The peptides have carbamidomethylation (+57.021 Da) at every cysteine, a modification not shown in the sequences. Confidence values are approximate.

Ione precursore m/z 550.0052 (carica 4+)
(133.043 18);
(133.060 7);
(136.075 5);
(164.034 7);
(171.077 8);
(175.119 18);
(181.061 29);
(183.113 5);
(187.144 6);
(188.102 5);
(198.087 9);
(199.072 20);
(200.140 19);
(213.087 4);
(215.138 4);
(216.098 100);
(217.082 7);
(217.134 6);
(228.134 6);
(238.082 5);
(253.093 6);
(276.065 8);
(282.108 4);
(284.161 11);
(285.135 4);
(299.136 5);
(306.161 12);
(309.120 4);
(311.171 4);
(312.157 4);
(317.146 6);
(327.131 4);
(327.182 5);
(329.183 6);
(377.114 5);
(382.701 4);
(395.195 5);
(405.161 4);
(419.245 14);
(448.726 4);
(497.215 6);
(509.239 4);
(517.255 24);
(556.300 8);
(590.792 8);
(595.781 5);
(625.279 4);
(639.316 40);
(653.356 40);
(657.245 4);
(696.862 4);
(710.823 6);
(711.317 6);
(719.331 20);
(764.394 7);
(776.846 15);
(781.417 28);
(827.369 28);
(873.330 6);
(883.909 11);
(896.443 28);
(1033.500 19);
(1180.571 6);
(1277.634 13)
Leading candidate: SQTNLTDCPFHDQPHLMR (99%)
Elemental formula: C92H141N29O30S2 | Theoretical neutral mass: 2195.9841 Da | Bond coverage: 16 of 17 | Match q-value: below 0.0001 | Residues the ladder does not order: S1-Q2
Annotated peaks: {"175.119": "y1", "306.161": "y2", "419.245": "y3", "556.300": "y4", "653.356": "y5", "327.182": "y5(2+)", "781.417": "y6", "896.443": "y7", "448.726": "y7(2+)", "1033.500": "y8", "517.255": "y8(2+)", "1180.571": "y9", "590.792": "y9(2+)", "1277.634": "y10", "639.316": "y10(2+)", "719.331": "y11(2+)", "776.846": "y12(2+)", "827.369": "y13(2+)", "883.909": "y14(2+)", "216.098": "b2", "317.146": "b3", "764.394": "y6-NH3", "382.701": "y6-NH3(2+)", "710.823": "y11-NH3(2+)", "198.087": "b2-H2O", "199.072": "b2-NH3", "299.136": "b3-H2O", "188.102": "a2", "187.144": "internal LT-CO", "200.140": "internal NL-CO", "215.138": "internal LT", "217.082": "internal TD", "228.134": "internal NL", "253.093": "internal HD", "276.065": "internal DC", "285.135": "internal FH", "311.171": "internal TNL-H2O", "329.183": "internal TNL", "377.114": "internal TDC", "405.161": "internal CPF", "497.215": "internal PFHD", "625.279": "internal PFHDQ", "133.043": "immonium C(cam)"}

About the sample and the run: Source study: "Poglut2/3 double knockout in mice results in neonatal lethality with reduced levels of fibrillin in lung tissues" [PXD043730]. The sample was sourced from Mus musculus. Proteolysis was carried out with trypsin. Instrument and fragmentation method: Q Exactive, HCD.